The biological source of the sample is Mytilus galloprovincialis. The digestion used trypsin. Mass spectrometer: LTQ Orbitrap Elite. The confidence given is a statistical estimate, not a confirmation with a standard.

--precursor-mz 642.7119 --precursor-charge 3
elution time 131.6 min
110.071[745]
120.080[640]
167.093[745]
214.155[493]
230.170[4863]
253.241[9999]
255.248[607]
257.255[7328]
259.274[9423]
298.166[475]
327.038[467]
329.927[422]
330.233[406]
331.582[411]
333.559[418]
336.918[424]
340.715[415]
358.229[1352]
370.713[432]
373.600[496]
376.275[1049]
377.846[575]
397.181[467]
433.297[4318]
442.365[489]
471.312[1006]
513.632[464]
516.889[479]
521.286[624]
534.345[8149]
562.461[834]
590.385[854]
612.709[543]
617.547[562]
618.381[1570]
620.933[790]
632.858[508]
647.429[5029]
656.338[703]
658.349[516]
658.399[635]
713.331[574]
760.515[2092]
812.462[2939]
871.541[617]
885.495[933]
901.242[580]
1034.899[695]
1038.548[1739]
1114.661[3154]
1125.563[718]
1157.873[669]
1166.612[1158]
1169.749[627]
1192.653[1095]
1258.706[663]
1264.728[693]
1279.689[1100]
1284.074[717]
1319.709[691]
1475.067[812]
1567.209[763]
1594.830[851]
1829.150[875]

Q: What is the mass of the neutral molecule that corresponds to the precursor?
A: From (m/z − 1.00728) × 3 we get 1925.114 Da.

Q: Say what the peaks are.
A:
376.275  y1
433.297  y2
534.345  y3
647.429  y4
760.515  y5
1114.661  y8
358.229  b1
471.312  b2
618.381  b3
812.462  b4
1038.548  b6
1166.612  b7
1279.689  b8
871.541  y6-NH3
330.233  a1
590.385  a3
110.071  imm(H)
120.080  imm(F)
230.170  intact tag

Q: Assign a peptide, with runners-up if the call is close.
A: [+229.1629]-QLFH[+57.0215]PEQLITGK[+229.1629] 0.90

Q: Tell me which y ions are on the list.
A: y1, y2, y3, y4, y5 and y8.